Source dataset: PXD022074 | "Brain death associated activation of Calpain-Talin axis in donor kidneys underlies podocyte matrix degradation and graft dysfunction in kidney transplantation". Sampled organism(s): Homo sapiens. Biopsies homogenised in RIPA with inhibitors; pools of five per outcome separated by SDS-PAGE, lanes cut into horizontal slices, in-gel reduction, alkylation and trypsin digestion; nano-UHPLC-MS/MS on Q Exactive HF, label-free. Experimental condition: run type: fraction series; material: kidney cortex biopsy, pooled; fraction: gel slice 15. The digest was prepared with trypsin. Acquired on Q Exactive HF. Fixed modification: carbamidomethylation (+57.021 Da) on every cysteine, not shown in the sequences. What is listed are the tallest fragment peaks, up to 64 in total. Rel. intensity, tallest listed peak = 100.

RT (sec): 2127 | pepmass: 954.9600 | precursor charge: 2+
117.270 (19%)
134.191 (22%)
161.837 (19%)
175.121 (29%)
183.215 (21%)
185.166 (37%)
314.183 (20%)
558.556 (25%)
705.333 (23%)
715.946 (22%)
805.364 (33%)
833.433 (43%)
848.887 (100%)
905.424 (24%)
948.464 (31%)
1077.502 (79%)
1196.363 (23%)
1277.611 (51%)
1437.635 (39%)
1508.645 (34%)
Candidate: VISTACSLEDKQCLER
Probability correct: 99%
Modifications: only the fixed ones | Molecular formula: C77H133N23O29S2 | Calculated monoisotopic mass: 1907.9081 Da | Precursor mass error: -1.4 ppm | From protein: Quinone oxidoreductase-like protein 1 (CRYZL1, O95825) | Residues: 172-187 | Organism: Homo sapiens | Order taken from the database: T4-A5, S7-L8, Q12-E15
Assigned peaks:
y1	175.121
y5	705.333
y6	833.433
y7	948.464
y8	1077.502
y10	1277.611
y11	1437.635
y13²⁺	805.364
y14²⁺	848.887
y15²⁺	905.424
a2	185.166